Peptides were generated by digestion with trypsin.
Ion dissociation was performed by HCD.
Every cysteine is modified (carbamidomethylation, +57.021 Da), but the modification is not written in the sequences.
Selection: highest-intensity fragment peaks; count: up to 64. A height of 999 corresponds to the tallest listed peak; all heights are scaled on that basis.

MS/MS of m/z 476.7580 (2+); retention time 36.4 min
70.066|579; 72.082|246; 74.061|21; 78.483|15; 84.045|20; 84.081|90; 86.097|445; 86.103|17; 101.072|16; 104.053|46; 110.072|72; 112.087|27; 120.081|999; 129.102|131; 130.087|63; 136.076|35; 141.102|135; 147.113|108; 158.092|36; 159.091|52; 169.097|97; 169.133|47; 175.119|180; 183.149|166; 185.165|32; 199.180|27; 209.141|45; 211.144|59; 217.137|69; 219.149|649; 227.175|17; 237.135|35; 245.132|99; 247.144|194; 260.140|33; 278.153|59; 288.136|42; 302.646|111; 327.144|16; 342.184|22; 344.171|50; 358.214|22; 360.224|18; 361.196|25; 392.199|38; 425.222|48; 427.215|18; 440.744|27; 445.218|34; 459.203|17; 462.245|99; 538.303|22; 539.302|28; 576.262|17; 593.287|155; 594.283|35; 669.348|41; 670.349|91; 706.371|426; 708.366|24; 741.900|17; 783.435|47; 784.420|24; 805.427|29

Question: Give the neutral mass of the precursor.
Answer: Neutral mass: 951.501 Da; formula: (m/z − 1.00728) × 2.

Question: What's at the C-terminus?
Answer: Arginine, written R.

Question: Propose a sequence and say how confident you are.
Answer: FVLMTWR
Reliability: confident, 99%

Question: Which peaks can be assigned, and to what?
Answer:
120.08: imm. F
219.15: a(2)
86.10: imm. L/I
706.37: y(5)
72.08: imm. V
247.14: b(2)
175.12: y(1)
593.29: y(4)
245.13: internal LM
462.25: y(3)
217.14: internal LM-CO
159.09: imm. W
344.17: y(2)-NH3
104.05: imm. M
288.14: y(4)-H2O++
158.09: y(1)-NH3
445.22: y(3)-NH3
805.43: y(6)
112.09: imm. R-NH3
361.20: y(2)
74.06: imm. T
360.22: b(3)
576.26: y(4)-NH3

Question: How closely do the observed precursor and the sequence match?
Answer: The theoretical value, m/z 476.7573, yields a relative error of +1.5 ppm.

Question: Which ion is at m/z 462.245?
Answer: The signal at m/z 462.245 corresponds to y(3), namely the last 3 residues (TWR), charge 1+.